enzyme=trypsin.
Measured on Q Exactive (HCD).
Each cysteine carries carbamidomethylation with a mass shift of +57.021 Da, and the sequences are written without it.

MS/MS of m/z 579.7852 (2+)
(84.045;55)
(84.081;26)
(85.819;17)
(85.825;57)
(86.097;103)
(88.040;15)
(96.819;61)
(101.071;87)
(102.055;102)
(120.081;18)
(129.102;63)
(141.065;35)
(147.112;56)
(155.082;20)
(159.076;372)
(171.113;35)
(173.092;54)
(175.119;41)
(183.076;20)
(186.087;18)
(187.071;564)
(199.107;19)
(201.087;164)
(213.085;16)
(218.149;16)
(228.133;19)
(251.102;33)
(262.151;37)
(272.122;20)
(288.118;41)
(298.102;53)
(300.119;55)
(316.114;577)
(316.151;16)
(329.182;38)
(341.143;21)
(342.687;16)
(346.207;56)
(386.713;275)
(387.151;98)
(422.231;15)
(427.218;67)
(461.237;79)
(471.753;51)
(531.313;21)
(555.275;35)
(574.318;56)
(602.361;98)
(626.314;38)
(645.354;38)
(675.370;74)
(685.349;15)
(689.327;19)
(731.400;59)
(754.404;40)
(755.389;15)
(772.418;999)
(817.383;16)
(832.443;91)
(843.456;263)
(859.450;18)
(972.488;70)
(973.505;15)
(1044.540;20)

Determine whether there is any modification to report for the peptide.
Negative.

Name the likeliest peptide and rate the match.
{"DAEAPTLDQAK": "secure"}

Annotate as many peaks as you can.
imm. E-H2O 84.05, imm. K-NH3 84.08, imm. L/I 86.10, a1 88.04, imm. Q 101.07, imm. E 102.06, y1-H2O 129.10, y1 147.11, a2 159.08, internal PT-CO 171.11, internal AE-CO 173.09, internal AE-H2O 183.08, b2 187.07, internal PT 199.11, internal AE 201.09, y2 218.15, internal AEA 272.12, a3 288.12, b3-H2O 298.10, b3 316.11, y3-NH3 329.18, y3 346.21, y7^2+ 386.71, b4 387.15, y8^2+ 422.23, internal PTLD 427.22, y4 461.24, internal PTLDQ 555.28, y5 574.32, internal PTLDQA 626.31, y6 675.37, y7-H2O 754.40, y7-NH3 755.39, y7 772.42, y8 843.46

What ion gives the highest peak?
The peak at m/z 772.418 belongs to y7, i.e. the last 7 residues (PTLDQAK), charge 1+.